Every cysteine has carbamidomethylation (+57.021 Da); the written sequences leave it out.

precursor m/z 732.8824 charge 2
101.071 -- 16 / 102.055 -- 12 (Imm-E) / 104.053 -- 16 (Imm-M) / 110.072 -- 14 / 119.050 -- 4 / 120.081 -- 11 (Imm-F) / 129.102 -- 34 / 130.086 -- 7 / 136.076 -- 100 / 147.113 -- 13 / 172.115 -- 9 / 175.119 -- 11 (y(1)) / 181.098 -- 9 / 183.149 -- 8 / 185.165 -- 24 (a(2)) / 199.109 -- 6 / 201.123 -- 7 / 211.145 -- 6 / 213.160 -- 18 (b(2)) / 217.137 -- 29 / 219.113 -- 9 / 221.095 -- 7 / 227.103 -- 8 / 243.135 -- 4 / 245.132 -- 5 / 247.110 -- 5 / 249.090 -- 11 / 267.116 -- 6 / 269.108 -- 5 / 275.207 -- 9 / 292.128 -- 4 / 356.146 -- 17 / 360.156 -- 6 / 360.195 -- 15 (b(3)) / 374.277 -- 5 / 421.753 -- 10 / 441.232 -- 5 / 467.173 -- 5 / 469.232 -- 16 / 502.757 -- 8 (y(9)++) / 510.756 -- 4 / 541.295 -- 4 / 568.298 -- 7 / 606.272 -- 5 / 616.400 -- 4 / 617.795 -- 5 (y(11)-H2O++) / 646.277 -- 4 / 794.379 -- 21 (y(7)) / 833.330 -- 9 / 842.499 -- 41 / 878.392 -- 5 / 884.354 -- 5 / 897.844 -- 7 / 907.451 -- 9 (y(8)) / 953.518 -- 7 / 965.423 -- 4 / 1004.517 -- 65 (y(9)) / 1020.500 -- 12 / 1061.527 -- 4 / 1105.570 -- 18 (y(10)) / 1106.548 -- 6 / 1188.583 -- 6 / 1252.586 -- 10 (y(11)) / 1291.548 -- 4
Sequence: IVM(ox)TPIGTNFAER 99%
Chemical formula: C64H105N17O20S
Calculated mass: 1463.7443 Da
Share of listed intensity explained: 31%
Cleavages seen: 6 of 12
Taxon: Anaerostipes caccae
Precursor neutral mass: 1463.750 Da
Residues whose order the peaks leave open: I1-V2, G7-E12

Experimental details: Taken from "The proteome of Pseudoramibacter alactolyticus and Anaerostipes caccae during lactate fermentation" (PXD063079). Species in the dataset: Anaerostipes caccae and Pseudoramibacter alactolyticus. Sample details: material: cells; time: mid-exponential phase. Digestion protease: trypsin. Instrument: Q Exactive, HCD.